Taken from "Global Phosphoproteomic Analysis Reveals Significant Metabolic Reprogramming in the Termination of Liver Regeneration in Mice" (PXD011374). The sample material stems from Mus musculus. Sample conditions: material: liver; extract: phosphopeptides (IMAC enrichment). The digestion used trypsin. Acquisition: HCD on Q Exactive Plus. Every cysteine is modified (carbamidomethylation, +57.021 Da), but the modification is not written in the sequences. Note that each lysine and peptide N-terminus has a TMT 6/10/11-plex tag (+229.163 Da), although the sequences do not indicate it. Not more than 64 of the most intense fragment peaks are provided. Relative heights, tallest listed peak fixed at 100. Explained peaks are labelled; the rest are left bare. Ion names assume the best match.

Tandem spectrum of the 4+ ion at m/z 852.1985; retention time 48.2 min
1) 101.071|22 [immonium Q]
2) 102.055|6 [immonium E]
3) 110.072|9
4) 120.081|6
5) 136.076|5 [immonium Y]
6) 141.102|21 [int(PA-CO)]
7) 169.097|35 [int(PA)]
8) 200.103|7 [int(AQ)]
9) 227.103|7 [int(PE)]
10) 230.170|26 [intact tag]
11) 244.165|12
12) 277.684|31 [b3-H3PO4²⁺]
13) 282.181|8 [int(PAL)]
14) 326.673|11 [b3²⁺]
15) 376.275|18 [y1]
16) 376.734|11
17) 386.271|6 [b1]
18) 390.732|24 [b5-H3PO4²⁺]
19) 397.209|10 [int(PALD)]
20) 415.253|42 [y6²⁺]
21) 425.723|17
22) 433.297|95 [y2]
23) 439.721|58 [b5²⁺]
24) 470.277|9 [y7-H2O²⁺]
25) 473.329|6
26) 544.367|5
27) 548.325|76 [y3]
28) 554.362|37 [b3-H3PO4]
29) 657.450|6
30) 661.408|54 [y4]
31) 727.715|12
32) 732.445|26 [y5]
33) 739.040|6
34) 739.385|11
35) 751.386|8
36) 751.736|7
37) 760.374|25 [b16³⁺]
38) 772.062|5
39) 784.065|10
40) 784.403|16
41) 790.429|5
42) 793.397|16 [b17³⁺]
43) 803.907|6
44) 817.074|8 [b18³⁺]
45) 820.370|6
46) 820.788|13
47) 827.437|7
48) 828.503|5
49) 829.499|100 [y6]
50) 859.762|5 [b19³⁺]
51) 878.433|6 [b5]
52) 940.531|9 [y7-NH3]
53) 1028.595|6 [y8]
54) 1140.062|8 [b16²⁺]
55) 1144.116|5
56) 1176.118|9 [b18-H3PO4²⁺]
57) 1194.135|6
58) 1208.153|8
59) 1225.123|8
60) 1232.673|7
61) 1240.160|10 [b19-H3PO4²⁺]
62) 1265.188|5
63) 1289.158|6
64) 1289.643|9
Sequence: RVS(+79.97)PEPELQLRPYQM(+15.99)EVAQPALDGK
Confidence in the match: 99%
Elemental formula: C141[13C]8H244N37[15N]2O47PS
Calculated monoisotopic mass: 3404.7569 Da
Mass error: +2.3 ppm
Share of listed intensity explained: 78%
Bond coverage: 12 of 24
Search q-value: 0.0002
From protein: Interferon-induced helicase C domain-containing protein 1 (Ifih1, Q8R5F7)
Order not shown by the fragments: V2-S3, P4-E5, P6-E16